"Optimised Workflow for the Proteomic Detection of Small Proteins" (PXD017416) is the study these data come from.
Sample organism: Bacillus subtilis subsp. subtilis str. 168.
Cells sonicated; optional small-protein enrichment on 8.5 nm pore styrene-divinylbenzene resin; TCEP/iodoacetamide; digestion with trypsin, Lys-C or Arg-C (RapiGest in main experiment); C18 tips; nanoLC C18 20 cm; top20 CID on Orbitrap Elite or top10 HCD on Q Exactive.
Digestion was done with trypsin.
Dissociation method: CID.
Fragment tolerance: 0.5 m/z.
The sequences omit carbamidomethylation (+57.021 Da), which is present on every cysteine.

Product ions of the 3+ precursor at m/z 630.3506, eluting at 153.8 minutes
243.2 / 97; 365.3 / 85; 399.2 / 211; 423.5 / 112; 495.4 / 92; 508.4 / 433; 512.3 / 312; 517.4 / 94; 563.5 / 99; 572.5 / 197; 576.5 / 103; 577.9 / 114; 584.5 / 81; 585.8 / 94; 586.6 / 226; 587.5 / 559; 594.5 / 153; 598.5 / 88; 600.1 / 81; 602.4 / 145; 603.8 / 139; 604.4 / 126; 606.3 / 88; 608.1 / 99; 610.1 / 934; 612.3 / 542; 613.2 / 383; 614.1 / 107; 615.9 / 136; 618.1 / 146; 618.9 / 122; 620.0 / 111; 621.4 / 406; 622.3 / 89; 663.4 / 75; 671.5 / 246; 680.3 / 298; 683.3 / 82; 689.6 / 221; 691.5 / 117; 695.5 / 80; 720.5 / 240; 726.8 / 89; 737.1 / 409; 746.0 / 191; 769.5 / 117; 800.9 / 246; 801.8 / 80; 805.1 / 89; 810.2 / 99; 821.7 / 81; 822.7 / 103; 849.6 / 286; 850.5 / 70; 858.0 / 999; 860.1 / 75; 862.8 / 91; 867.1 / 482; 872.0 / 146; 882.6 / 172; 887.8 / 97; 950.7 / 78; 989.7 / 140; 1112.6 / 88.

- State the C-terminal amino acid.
  It is lysine (K).

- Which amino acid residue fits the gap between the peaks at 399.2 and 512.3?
  The spacing of 113.1 matches leucine or isoleucine (L/I), whose residue mass is 113.1.

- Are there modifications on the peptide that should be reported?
  Yes. Modification entry: carbamylation on the N-terminus.

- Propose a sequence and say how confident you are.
  [+43.0058]-INQIEQLGTEVLYVVK
Confidence: 85%

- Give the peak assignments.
  y(15)-H2O++ = 858.0, y(15)++ = 867.1, y(4) = 508.4, y(5) = 621.4, b(4) = 512.3, y(7) = 849.6, y(6) = 720.5, y(12)++ = 689.6, b(3) = 399.2, y(13)++ = 746.0, b(7) = 882.6, b(15)++ = 872.0, y(5)-NH3 = 604.4, b(12)++ = 691.5, b(6) = 769.5, b(10)-H2O++ = 576.5, b(14)++ = 822.7, y(14)++ = 810.2, a(2) = 243.2, y(5) isotope = 622.3, y(8) = 950.7, y(7) isotope = 850.5

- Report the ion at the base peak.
  For m/z 858.0, the assignment is y(15)-H2O++: the last 15 residues (NQIEQLGTEVLYVVK), charge 2+ after loss of water.

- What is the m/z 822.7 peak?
  Assignment for m/z 822.7: b(14)++, i.e. the first 14 residues (INQIEQLGTEVLYV), charge 2+.